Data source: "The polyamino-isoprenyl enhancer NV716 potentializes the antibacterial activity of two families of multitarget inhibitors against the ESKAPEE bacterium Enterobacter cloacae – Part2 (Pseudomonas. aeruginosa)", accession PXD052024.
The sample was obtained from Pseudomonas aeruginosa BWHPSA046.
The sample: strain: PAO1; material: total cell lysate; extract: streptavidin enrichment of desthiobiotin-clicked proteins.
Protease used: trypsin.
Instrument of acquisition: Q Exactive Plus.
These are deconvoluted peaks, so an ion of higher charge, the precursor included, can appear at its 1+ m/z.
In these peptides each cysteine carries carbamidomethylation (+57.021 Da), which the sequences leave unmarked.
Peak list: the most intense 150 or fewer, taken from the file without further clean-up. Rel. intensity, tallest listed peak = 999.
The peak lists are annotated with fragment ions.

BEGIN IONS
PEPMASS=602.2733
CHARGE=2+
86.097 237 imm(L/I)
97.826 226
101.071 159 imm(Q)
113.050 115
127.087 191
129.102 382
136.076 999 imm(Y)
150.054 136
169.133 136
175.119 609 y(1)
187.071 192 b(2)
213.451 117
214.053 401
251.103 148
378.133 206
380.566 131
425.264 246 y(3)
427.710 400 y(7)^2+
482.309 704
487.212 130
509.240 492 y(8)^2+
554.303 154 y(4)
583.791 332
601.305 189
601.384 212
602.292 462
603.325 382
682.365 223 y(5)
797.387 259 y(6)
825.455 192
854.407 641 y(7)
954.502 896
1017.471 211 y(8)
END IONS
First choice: ADYGDQEHLR
Estimated probability: 99%
Elemental formula: C50H74N16O19
Error: +0.4 ppm
Explained intensity: 46%
Backbone bonds with an ion: 7 of 9
Protein: N5-carboxyaminoimidazole ribonucleotide synthase (purK, P72158)
Protein's organism: Pseudomonas aeruginosa
Measured neutral mass: 1202.532 Da